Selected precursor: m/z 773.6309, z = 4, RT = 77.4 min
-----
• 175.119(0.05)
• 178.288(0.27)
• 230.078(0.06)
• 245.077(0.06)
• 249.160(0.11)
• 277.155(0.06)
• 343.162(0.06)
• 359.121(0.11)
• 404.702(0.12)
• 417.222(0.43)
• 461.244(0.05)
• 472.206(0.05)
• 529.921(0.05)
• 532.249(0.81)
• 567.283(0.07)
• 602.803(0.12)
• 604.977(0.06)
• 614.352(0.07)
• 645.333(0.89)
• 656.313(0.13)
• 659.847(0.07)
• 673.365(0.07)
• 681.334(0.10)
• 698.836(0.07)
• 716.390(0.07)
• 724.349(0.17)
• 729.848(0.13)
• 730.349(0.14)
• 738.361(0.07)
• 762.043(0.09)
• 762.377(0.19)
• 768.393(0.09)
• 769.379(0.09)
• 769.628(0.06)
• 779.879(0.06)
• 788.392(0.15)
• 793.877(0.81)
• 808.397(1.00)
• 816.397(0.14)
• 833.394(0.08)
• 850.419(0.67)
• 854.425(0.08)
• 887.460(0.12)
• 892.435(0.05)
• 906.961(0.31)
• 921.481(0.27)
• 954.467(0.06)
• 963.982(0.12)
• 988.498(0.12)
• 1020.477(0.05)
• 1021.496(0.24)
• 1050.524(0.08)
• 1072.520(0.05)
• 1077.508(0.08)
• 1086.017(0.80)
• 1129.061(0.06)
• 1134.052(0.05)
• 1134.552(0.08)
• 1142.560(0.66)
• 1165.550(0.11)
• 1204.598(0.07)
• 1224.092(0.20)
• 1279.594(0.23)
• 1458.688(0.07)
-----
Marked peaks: 175.119 y1 +R, 417.222 y4 +GNA, 532.249 y5 +D, 645.333 y6 +L, 808.397 y7 +Y, 404.702 y7(2+), 921.481 y8 +L, 461.244 y8(2+), 1050.524 y9 +E, 1165.550 y10 +D, 1279.594 y11 +N, 656.313 b11(2+), 1458.688 b12 +F, 729.848 b12(2+), 793.877 b13(2+) +Q, 850.419 b14(2+) +I, 567.283 b14(3+), 906.961 b15(2+) +I, 604.977 b15(3+), 963.982 b16(2+) +N, 1021.496 b17(2+) +D, 681.334 b17(3+), 1086.017 b18(2+) +E, 724.349 b18(3+), 1142.560 b19(2+) +L, 762.043 b19(3+), 1224.092 b20(2+) +Y, 816.397 b20(3+), 892.435 b22(3+) +LD, 1077.508 b18-NH3(2+), 1134.052 b19-NH3(2+), 769.379 precursor-NH3(4+), 230.078 internal ND, 245.077 internal DE, 249.160 internal LY-CO, 277.155 internal LY, 343.162 internal IND, 359.121 internal NDE, 472.206 internal INDE, 730.349 b12(2+)+i, 762.377 b19(3+)+i, 769.628 precursor-NH3(4+)+i, 1134.552 b19-NH3(2+)+i
First choice: FPLHEMRDDVAFQIINDELYLDGNAR, 99%
Theoretical neutral mass: 3090.4869 Da
Precursor error: +2.4 ppm
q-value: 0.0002
Residues the ladder does not order: F1-A11, G23-A25

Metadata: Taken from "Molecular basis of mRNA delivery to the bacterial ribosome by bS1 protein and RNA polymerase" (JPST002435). Taxonomy: Escherichia coli. Sample details: fraction: peptide SEC fraction 7. Proteolysis: trypsin. Spectra were acquired by HCD fragmentation; the instrument was Orbitrap Fusion Lumos.